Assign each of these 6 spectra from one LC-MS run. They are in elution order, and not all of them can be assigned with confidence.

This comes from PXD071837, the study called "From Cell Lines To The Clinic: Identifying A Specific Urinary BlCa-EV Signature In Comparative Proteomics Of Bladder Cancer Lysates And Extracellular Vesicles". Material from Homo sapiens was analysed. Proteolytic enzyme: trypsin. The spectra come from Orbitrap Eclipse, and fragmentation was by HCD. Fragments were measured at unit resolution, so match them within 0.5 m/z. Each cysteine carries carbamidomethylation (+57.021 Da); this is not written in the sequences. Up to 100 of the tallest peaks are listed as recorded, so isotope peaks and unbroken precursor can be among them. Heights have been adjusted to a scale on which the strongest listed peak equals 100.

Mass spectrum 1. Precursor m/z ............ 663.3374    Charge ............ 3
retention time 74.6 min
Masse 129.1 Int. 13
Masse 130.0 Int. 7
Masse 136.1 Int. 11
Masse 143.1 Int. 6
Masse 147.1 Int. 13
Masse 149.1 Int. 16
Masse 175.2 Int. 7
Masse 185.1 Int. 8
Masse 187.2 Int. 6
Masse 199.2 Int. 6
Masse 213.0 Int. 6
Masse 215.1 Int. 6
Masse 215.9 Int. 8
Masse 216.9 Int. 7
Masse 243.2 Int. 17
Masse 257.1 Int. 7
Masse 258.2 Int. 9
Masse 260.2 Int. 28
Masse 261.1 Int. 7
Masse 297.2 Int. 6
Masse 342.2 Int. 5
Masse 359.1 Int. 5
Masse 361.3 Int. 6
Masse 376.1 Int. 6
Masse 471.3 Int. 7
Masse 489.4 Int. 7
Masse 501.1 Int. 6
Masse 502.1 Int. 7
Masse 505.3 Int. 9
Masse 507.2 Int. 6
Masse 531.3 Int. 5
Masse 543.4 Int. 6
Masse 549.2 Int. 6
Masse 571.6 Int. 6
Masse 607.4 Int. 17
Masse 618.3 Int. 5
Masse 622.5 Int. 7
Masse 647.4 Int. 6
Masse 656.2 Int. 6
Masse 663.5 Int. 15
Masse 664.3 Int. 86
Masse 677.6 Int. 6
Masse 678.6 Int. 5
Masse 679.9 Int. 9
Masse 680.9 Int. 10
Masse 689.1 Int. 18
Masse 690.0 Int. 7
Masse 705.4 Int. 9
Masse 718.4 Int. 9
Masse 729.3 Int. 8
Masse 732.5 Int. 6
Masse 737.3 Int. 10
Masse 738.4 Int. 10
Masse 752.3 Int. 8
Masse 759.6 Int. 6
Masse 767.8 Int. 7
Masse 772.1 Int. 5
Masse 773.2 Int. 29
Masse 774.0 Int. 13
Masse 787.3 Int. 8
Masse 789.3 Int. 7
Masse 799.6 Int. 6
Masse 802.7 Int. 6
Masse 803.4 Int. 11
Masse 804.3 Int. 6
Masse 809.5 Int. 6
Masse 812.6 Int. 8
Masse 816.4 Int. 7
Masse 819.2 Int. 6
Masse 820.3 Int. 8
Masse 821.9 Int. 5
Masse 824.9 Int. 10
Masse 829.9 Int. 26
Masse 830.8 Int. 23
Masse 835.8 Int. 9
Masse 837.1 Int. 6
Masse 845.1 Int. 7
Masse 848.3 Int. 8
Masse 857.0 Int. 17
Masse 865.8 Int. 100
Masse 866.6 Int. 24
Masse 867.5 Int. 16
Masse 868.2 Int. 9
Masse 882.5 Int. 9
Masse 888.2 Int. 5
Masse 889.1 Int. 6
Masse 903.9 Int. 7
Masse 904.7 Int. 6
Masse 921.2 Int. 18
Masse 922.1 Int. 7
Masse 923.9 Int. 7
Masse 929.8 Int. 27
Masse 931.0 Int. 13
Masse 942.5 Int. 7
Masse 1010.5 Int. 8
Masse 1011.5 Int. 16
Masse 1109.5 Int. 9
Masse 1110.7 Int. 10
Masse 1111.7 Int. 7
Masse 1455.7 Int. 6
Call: QQLETLVLSSDLEDGSPR selected as M+1, 50%
Assigned peaks:
ion	m/z
y1	175.2
y3	359.1
y5	531.3
y7	773.2
y15^2	809.5
y16^2	865.8
y17^2	929.8
b2	257.1
b7	812.6
b13^2	729.3
y16-18^2	857.0
y17-18^2	921.2
y7 iso1	774.0

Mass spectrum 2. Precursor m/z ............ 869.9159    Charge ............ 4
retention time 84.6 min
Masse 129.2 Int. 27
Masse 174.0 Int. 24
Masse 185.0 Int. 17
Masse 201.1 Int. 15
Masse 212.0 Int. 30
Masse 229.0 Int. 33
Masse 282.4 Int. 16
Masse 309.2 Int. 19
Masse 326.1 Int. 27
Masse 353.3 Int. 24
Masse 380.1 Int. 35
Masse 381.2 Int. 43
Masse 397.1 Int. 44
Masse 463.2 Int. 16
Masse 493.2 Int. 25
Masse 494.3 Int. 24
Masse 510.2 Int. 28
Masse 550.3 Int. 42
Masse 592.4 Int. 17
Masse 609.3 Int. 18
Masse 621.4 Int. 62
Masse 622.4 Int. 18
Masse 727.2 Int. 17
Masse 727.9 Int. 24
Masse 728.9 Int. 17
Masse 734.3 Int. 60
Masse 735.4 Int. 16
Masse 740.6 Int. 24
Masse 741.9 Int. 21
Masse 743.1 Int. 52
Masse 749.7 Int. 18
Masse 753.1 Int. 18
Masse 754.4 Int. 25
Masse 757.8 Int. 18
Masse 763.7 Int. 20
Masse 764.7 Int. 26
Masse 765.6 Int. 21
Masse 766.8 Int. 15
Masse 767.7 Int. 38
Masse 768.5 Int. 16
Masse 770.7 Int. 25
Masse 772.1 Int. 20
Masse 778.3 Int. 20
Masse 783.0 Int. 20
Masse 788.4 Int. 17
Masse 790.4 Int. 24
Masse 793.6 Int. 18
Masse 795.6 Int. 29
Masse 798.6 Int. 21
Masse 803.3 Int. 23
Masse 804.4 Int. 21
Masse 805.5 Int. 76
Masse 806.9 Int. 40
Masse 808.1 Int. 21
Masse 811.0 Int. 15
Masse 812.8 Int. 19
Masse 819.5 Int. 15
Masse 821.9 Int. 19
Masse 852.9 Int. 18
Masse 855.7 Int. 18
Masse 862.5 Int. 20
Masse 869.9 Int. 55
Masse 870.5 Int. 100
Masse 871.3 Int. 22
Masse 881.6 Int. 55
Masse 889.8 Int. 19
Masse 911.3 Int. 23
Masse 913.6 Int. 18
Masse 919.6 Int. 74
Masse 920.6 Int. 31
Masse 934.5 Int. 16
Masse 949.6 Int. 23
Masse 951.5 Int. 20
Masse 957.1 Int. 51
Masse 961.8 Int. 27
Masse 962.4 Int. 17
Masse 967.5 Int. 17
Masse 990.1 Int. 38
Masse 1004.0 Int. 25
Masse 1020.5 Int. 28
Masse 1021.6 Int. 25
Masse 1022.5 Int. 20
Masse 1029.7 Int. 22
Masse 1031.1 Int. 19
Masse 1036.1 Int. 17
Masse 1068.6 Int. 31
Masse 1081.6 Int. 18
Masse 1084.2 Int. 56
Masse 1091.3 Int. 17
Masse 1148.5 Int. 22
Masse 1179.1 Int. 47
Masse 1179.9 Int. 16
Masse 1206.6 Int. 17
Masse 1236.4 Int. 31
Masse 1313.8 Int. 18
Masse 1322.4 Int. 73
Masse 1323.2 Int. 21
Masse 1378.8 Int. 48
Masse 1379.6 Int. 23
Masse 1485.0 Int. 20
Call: NNPAIVIIGNNGQIHYDHQN[+0.9840]DGASQALASCQR, 50%; alternatively NNPAIVIIGNN[+0.9840]GQIHYDHQNDGASQALASCQR, 30%; alternatively NNPAIVIIGNNGQ[+0.9840]IHYDHQNDGASQALASCQR, 5%; alternatively NNPAIVIIGNNGQIHYDHQ[+0.9840]NDGASQALASCQR, 5%
Assigned peaks under the best match:
ion	m/z
y3	463.2
y4	550.3
y5	621.4
y6	734.3
y7	805.5
y9	1020.5
y11	1148.5
y17^2	961.8
y20^3	767.7
y21^2	1179.1
y22^2	1236.4
y23^3	862.5
y24^3	881.6
y26^3	957.1
y27^3	990.1
b2	229.0
b3	326.1
b4	397.1
b5	510.2
b6	609.3
y7-17	788.4
b3-17	309.2
b6-17	592.4
a2	201.1
y5 iso1	622.4
y6 iso1	735.4

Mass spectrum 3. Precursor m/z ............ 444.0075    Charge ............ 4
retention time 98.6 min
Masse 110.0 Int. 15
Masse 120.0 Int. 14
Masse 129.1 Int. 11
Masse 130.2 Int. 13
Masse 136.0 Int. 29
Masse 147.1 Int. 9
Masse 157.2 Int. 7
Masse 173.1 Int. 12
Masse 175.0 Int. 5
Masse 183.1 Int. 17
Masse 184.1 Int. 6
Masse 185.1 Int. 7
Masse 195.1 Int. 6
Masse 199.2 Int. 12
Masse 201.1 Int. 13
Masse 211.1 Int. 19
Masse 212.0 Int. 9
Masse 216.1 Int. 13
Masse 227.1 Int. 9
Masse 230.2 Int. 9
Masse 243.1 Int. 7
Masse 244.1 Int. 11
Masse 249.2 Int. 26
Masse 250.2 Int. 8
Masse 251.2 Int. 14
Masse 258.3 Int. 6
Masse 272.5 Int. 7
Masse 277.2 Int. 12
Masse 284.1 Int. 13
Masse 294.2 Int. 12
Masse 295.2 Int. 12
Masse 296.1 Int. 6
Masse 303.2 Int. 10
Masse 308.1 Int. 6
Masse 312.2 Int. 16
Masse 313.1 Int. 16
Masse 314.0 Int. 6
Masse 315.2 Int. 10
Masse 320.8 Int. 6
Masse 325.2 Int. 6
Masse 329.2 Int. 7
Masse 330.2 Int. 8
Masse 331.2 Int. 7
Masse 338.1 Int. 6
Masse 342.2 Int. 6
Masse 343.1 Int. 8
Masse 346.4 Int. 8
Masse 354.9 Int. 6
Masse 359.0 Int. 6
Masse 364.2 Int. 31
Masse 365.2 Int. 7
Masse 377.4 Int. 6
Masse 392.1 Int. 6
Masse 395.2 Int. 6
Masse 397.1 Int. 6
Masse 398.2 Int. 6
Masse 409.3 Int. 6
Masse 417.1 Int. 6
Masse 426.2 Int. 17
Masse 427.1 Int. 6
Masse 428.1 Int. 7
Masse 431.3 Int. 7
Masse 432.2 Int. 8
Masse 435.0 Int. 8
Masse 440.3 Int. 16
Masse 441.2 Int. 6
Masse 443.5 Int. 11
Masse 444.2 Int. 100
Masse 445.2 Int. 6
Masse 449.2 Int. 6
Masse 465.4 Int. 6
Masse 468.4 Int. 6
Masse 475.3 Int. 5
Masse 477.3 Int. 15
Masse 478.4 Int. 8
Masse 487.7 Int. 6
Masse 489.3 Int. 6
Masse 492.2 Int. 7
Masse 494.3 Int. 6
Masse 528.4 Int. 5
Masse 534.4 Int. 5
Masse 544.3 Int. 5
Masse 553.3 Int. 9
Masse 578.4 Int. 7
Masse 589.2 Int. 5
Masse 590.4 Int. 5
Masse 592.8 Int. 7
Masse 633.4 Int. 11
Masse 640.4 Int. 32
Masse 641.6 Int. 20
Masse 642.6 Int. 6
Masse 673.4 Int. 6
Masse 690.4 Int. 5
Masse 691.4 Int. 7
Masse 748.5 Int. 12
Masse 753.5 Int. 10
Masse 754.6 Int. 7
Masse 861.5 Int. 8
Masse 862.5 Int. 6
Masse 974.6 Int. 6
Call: YISQPPLLLDVHIHK, 99%
Assigned peaks:
ion	m/z
y1	147.1
y2	284.1
y3	397.1
y4	534.4
y5	633.4
y6	748.5
y7	861.5
y7^2	431.3
y8	974.6
y9^2	544.3
y10^2	592.8
b2	277.2
b3	364.2
b4	492.2
b5	589.2
y1-18	129.1
b4-17	475.3
a2	249.2
imm H	110.0
imm Y	136.0
b3 iso1	365.2

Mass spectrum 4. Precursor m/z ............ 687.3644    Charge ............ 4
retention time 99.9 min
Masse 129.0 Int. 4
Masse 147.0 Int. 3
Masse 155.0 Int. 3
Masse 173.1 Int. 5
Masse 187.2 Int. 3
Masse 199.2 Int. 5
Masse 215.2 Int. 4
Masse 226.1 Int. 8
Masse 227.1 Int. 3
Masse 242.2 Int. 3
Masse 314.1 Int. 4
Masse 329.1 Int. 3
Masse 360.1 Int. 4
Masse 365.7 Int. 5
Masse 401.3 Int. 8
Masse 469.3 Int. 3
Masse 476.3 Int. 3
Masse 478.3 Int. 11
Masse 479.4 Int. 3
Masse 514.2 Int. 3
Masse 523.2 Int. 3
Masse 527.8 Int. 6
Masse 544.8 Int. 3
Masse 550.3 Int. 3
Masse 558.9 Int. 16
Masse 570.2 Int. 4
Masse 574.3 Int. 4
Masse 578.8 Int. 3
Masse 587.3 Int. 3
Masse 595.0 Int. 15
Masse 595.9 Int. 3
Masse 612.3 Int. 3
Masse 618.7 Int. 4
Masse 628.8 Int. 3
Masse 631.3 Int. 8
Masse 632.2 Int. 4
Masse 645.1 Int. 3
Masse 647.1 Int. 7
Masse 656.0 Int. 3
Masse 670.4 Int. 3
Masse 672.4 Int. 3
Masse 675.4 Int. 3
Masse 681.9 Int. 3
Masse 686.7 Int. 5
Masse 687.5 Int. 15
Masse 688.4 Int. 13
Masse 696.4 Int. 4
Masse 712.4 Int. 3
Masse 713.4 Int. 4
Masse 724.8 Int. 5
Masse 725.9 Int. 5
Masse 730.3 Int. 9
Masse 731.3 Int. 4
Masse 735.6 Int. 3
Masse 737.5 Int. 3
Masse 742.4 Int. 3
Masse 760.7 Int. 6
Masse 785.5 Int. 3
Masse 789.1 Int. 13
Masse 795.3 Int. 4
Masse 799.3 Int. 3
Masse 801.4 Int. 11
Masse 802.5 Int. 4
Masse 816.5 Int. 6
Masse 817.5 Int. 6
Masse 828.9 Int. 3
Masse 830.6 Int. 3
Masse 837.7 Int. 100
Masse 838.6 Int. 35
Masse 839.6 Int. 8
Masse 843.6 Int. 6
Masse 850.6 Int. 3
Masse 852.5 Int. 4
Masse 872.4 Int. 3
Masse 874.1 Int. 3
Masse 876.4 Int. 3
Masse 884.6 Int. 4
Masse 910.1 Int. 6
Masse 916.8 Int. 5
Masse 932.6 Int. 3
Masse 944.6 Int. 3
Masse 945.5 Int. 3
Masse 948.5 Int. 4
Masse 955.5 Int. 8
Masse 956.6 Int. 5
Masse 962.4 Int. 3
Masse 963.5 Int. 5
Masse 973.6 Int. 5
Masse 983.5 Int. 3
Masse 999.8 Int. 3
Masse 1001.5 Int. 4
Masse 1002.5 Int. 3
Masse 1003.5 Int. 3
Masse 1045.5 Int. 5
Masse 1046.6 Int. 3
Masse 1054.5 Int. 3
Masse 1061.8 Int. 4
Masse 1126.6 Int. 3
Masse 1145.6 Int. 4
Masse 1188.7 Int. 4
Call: CAQAAEVAATVPGAGVGNVGLRPPMVPR selected as M+1, 99%
Assigned peaks:
ion	m/z
y7	852.5
y16^2	789.1
y17^2	837.7
y17^3	558.9
b3	360.1
b6	631.3
b7	730.3
b8	801.4
b9	872.4
b10-18	955.5
b6 iso1	632.2
b7 iso1	731.3
b8 iso1	802.5
b10-18 iso1	956.6

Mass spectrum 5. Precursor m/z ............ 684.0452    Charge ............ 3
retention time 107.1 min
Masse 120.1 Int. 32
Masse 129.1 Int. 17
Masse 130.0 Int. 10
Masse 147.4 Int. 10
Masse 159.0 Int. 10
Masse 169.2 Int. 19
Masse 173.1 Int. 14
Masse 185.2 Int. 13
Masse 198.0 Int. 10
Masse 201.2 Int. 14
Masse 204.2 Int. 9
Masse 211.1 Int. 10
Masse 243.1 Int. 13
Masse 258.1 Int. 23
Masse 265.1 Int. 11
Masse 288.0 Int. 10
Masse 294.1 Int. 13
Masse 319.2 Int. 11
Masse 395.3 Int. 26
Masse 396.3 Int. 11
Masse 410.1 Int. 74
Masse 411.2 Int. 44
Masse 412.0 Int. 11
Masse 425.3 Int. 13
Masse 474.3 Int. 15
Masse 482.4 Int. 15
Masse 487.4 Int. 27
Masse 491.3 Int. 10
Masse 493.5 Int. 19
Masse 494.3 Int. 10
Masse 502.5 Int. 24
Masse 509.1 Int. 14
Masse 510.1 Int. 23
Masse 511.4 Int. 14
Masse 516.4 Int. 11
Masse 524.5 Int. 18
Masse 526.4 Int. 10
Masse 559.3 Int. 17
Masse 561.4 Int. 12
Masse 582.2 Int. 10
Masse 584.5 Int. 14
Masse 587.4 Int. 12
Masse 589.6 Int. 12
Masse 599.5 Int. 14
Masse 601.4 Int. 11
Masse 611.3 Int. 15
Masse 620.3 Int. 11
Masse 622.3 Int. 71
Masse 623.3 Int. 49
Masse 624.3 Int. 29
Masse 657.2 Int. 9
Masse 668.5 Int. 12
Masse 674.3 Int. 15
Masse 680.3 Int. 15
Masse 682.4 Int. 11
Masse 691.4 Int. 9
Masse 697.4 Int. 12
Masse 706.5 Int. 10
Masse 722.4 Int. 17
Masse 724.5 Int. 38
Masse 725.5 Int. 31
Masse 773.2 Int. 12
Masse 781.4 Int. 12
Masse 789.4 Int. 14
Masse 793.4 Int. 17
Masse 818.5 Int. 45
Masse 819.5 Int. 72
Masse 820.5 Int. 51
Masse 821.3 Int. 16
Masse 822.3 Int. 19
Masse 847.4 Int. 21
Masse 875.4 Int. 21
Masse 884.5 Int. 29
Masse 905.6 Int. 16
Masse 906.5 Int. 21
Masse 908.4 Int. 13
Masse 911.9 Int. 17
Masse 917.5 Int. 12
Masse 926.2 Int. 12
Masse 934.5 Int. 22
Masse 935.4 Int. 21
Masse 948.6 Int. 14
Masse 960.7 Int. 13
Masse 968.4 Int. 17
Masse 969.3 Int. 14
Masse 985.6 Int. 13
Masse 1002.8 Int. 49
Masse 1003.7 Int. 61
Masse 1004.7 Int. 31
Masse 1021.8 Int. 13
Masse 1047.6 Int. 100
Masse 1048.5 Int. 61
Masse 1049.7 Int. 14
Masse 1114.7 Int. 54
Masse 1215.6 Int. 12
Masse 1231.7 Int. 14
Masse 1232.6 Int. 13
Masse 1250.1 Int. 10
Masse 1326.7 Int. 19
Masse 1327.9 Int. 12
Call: LSCLLHPIIPSPVIN[+0.9840]GYR, 90%
Assigned peaks:
ion	m/z
y3	395.3
y5	623.3
y6	722.4
y7	819.5
y8	906.5
y9	1003.7
y9^2	502.5
y12	1326.7
b2	201.2
b4	474.3
b5	587.4
b6	724.5
b8	934.5
b9	1047.6
b9^2	524.5
b11	1231.7
y9 iso1	1004.7
b9 iso1	1048.5
b11 iso1	1232.6
y12 iso1	1327.9

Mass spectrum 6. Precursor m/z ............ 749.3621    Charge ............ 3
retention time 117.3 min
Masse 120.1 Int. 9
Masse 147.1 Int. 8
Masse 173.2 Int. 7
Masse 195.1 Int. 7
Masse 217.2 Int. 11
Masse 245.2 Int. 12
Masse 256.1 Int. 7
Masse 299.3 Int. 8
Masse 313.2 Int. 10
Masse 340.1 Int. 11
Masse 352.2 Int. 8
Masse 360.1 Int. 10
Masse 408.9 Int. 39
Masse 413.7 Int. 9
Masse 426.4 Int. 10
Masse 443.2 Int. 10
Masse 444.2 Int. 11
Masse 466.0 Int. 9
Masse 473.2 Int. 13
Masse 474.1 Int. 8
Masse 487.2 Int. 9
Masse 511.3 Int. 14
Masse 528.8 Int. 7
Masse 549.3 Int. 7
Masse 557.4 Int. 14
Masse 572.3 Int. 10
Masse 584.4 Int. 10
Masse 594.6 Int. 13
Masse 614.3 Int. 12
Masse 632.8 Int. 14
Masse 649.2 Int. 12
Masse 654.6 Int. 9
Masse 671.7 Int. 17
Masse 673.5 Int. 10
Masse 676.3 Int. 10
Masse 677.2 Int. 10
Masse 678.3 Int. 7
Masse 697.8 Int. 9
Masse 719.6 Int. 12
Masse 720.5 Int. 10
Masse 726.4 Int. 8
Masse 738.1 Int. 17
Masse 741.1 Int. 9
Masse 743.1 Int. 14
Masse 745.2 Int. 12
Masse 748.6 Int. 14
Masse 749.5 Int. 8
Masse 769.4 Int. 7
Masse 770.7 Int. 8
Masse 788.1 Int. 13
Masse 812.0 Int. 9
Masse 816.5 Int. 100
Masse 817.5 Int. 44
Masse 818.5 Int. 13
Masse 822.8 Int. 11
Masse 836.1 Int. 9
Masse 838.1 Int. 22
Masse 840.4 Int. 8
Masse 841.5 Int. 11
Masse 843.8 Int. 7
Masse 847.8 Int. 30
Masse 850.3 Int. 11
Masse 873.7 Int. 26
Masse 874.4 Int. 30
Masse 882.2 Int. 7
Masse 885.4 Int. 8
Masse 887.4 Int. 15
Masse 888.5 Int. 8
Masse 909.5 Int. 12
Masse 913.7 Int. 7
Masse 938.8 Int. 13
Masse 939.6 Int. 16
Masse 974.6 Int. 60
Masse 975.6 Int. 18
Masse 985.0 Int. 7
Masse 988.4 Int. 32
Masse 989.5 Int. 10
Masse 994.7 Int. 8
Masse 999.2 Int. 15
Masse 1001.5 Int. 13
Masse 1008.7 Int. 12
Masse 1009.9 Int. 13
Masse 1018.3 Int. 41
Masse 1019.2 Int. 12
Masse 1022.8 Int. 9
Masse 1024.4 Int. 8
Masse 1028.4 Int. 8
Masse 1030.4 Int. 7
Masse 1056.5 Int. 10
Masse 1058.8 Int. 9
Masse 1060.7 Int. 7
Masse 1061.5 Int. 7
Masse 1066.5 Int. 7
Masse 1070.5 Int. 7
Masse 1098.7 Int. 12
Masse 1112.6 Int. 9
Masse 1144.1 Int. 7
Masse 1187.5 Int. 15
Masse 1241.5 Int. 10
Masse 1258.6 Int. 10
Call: NPSAMAVESFMATAPFVQIGR and a sodium ion in place of a proton (+21.982 Da), position not fixed by the fragments, 90%
Assigned peaks:
ion	m/z
y3^2	173.2
y4	473.2
y7	816.5
y7^2	408.9
y8	887.4
y9	988.4
y16^2	873.7
y17^2	938.8
y18^2	974.6
y19^2	1018.3
y20^2	1066.5
b3	299.3
b9	909.5
b10	1056.5
b10^2	528.8
b11	1187.5
b11^2	594.6
b12	1258.6
b2-17	195.1
b4-18	352.2
y5 or b6	572.3
y15^2 or b16^2	838.1
imm F	120.1
y7 iso1	817.5
y8 iso1	888.5
y9 iso1	989.5